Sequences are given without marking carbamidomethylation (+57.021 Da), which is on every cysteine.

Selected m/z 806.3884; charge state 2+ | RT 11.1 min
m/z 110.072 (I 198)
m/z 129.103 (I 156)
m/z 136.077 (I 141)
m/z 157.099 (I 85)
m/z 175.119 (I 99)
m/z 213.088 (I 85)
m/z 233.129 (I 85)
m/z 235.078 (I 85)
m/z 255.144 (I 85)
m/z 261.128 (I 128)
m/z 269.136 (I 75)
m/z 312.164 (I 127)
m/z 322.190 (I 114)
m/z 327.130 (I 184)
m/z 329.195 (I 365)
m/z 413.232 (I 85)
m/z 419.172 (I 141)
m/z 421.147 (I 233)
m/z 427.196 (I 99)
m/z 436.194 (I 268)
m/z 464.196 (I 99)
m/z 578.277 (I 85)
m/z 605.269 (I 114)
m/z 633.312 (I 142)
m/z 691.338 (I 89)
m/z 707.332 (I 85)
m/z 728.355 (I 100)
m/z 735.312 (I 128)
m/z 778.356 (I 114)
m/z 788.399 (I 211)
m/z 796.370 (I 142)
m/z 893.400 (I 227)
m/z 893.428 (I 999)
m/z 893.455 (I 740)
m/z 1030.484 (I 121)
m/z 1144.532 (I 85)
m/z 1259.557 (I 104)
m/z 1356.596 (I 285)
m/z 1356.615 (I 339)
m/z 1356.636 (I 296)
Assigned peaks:
* 175.119 = y1
* 633.312 = y6
* 796.370 = y7
* 893.428 = y8
* 1030.484 = y9
* 1144.532 = y10
* 1259.557 = y11
* 1356.615 = y12
* 157.099 = b2
* 129.103 = a2
* 327.130 = PDN internal
* 110.072 = immonium H
* 136.077 = immonium Y
Top hit: GVVPDNHPYCVGAAR
Estimated probability: 99%
Modifications: only the fixed ones
Chemical formula: C69H106N22O21S
Mass error: -0.1 ppm
Intensity explained: 38%
Cleavages seen: 9 of 14
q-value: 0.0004
Precursor neutral mass: 1610.762 Da

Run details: Digestion: trypsin. Note that the instrument was TripleTOF 5600.